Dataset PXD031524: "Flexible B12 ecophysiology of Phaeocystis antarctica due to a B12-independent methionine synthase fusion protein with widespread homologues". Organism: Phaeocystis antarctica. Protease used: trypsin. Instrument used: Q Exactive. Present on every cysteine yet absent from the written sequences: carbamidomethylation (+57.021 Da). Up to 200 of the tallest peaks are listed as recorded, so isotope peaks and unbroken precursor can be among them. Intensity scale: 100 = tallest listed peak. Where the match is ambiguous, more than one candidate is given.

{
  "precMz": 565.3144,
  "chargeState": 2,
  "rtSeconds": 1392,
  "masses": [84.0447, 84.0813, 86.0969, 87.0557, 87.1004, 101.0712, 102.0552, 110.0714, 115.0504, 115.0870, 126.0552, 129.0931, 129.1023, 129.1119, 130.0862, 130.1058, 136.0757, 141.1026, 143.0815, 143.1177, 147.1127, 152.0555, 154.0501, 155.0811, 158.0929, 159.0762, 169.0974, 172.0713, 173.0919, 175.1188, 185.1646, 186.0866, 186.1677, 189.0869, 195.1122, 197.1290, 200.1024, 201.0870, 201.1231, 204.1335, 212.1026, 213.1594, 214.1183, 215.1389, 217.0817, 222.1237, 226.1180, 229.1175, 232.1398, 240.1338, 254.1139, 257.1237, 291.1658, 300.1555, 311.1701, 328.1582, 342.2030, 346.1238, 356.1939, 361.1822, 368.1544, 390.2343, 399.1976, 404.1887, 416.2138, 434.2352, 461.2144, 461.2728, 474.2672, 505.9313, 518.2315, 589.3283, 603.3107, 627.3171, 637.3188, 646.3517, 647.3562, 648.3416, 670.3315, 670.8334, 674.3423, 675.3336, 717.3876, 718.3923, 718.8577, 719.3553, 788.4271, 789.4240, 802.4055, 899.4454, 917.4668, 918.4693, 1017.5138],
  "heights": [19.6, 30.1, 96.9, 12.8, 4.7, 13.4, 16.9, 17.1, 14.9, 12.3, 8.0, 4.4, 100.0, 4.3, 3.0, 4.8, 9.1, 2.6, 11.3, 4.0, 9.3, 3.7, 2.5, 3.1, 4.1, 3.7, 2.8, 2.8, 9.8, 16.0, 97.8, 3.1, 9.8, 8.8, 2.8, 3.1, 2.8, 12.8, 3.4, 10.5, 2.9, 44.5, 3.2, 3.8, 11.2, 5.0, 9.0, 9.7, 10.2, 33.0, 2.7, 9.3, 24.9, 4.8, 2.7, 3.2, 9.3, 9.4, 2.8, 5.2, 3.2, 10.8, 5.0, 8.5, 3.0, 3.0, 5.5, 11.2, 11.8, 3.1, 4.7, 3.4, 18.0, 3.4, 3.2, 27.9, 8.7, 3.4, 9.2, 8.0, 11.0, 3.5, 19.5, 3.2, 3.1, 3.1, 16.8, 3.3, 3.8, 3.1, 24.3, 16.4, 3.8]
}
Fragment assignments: 147.1127 [y1]; 204.1335 [y2]; 291.1658 [y3]; 390.2343 [y4]; 461.2728 [y5]; 589.3283 [y7]; 646.3517 [y8]; 717.3876 [y9]; 788.4271 [y10]; 917.4668 [y11]; 213.1594 [b2]; 342.2030 [b3]; 129.1023 [y1-18]; 130.0862 [y1-17]; 185.1646 [a2]; 87.0557 [internal-GG-28]; 115.0504 [internal-GG]; 115.0870 [internal-AA-28]; 143.0815 [internal-AA]; 173.0919 [internal-EA-28]; 186.0866 [internal-AGG]; 200.1024 [internal-AAG]; 201.0870 [internal-EA]; 201.1231 [internal-VE-28]; 229.1175 [internal-VE]; 257.1237 [internal-AAGG]; 300.1555 [internal-VEA]; 84.0447 [immonium E-18]; 84.0813 [immonium K-17]; 86.0969 [immonium L/I]; 102.0552 [immonium E]; 87.1004 [immonium L/I isotope]; 130.1058 [y1-18 isotope]; 186.1677 [a2 isotope]; 647.3562 [y8 isotope]; 718.3923 [y9 isotope]; 789.4240 [y10 isotope]; 918.4693 [y11 isotope]
Rank 1: IVEAAGGAAVSGK (prob. 99%)
PTMs: none; Precursor mass error: +0.3 ppm; Share of listed intensity explained: 68%; Bonds covered: 10 of 12; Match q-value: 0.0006; Source protein: fructose-bisphosphatase (PANT1444_LOCUS13272, A0A7S0EVS8); Termini: one end was not made by the enzyme; Order not shown by the fragments: I1-V2, G7-A8